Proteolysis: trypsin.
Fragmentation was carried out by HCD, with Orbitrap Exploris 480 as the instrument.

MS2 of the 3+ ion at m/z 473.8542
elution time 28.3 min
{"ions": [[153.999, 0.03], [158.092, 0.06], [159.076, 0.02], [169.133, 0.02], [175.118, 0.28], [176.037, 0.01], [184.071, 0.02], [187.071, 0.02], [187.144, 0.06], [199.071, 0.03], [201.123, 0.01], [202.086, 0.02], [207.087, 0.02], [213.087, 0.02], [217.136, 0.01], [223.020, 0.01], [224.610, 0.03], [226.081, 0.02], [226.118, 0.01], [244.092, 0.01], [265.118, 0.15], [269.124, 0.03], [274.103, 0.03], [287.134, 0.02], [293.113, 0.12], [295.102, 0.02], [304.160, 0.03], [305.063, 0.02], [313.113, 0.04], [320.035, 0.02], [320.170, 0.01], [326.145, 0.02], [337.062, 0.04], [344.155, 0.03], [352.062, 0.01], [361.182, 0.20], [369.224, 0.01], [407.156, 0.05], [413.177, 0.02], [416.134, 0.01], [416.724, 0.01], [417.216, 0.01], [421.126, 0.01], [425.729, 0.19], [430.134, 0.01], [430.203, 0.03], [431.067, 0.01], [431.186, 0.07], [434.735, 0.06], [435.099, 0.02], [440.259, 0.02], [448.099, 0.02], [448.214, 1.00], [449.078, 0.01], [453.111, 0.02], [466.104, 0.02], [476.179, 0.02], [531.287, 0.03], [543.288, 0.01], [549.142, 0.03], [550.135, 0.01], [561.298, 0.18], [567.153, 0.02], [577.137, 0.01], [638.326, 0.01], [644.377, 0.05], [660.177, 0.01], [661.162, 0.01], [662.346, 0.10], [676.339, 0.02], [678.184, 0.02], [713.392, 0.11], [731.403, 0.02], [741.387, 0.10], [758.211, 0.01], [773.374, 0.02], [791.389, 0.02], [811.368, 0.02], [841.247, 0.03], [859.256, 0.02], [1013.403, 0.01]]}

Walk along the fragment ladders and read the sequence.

At charge 3+, a precursor m/z of 473.8542 gives a neutral mass of 1418.541 Da.

y ladder (C-terminus first), start = water + proton (19.018):
y1 175.118: +156.100 = R
y2 304.160: +129.042 = E
y3 361.182: +57.022 = G
y4 448.214: +87.032 = S
y5 561.298: +113.084 = L/I
y6 662.346: +101.048 = T
y7 791.389: +129.043 = E
y8 1013.403: +222.014 = C(+119.00)
The gap from the last y ion to the whole peptide (MH+) is 406.15, which corresponds to unidentified residues

With a proton (1.007) as the starting point, the b ladder from the N-terminus reads:
b2 293.113: +292.106 = a gap (could be E + Y, in either order)
b3 407.156: +114.043 = N
b ion 758.211: +351.055 = unidentified residues
b ion 859.256: +101.045 = T

Partial sequence: [292.106 Da]NC[Cysteinyl]ETLSGER. Leu and Ile weigh the same, so both are written L.

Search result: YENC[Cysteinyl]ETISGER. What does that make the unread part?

- YE: calculated 292.106, observed 292.106
Its calculated mass is 1418.544 Da, and the precursor gives 1418.541.

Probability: 90%
Peak annotations:
| m/z | ion |
|---|---|
| 175.12 | y1 |
| 304.16 | y2 |
| 361.18 | y3 |
| 448.21 | y4 |
| 224.61 | y4(2+) |
| 561.30 | y5 |
| 662.35 | y6 |
| 791.39 | y7 |
| 1013.40 | y8 |
| 293.11 | b2 |
| 407.16 | b3 |
| 758.21 | b5 |
| 859.26 | b6 |
| 158.09 | y1-NH3 |
| 287.13 | y2-NH3 |
| 344.16 | y3-NH3 |
| 430.20 | y4-H2O |
| 431.19 | y4-NH3 |
| 543.29 | y5-H2O |
| 773.37 | y7-H2O |
| 841.25 | b6-H2O |
| 265.12 | a2 |
| 159.08 | GE-CO internal |
| 187.07 | GE internal |
| 201.12 | IS internal |
| 226.08 | EN-H2O internal |
| 244.09 | EN internal |
| 274.10 | SGE internal |
| 337.06 | NC[Cysteinyl] internal |
| 352.06 | C[Cysteinyl]E internal |
| 435.10 | C[Cysteinyl]ET-H2O internal |
| 453.11 | C[Cysteinyl]ET internal |
| 466.10 | ENC[Cysteinyl] internal |
| 567.15 | NC[Cysteinyl]ET internal |